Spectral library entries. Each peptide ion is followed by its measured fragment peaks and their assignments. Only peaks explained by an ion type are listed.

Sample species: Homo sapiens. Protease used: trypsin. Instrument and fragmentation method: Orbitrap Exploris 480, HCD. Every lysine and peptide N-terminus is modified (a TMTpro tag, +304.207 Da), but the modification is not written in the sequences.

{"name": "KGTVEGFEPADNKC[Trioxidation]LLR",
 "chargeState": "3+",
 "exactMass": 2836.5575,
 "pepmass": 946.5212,
 "msms": [[112.09, 37, "immonium R-17"], [120.08, 55, "immonium F"], [158.09, 81, "y1-17"], [175.12, 871, "y1"], [271.18, 62, "y2-17"], [288.20, 999, "y2"], [305.21, 250, "whole tag"], [401.29, 389, "y3"], [448.30, 39, "b3^2"], [552.28, 35, "y4"], [562.35, 33, "b5^2"], [664.40, 39, "b7^2"], [737.52, 104, "b1"], [830.47, 39, "internal PADNK"], [984.58, 31, "y5"], [1098.62, 31, "y6"], [1123.70, 62, "b5"], [1143.65, 46, "b13^2"], [1381.76, 46, "y9"], [1456.83, 91, "b8"]]}
Certainty: 0.90

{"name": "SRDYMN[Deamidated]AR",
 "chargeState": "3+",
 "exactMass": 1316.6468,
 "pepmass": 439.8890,
 "msms": [[112.09, 323, "immonium R-17"], [136.08, 185, "immonium Y"], [157.11, 64, "y1-18"], [158.09, 281, "y1-17"], [175.12, 999, "y1"], [229.13, 76, "y2-17"], [246.16, 731, "y2"], [305.21, 181, "whole tag"], [492.22, 53, "y4"], [536.76, 43, "b6^2"], [646.35, 73, "b3-17"], [655.29, 59, "y5"], [770.31, 58, "y6"]]}
Certainty: 0.99

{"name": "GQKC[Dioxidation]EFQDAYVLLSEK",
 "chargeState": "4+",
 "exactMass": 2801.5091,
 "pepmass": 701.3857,
 "msms": [[120.08, 537, "immonium F"], [136.08, 870, "immonium Y"], [244.09, 99, "internal QD"], [305.21, 205, "whole tag"], [362.24, 114, "b1"], [451.32, 742, "y1"], [461.80, 457, "b3^2"], [490.29, 54, "b2"], [529.30, 999, "b4^2"], [562.35, 71, "y2-18"], [580.36, 298, "y2"], [584.82, 93, "b5-18^2"], [593.82, 103, "b5^2"], [658.35, 145, "b6-18^2"], [667.35, 69, "b6^2"], [667.39, 760, "y3"], [779.89, 71, "b8-18^2"], [780.48, 251, "y4"], [788.90, 115, "b8^2"], [789.40, 135, "b8^2 isotope"], [815.41, 118, "b9-18^2"], [824.42, 229, "b9^2"], [873.47, 77, "y12^2"], [893.56, 78, "y5"], [905.95, 163, "b10^2"], [1057.60, 99, "b4"]]}
Certainty: 0.90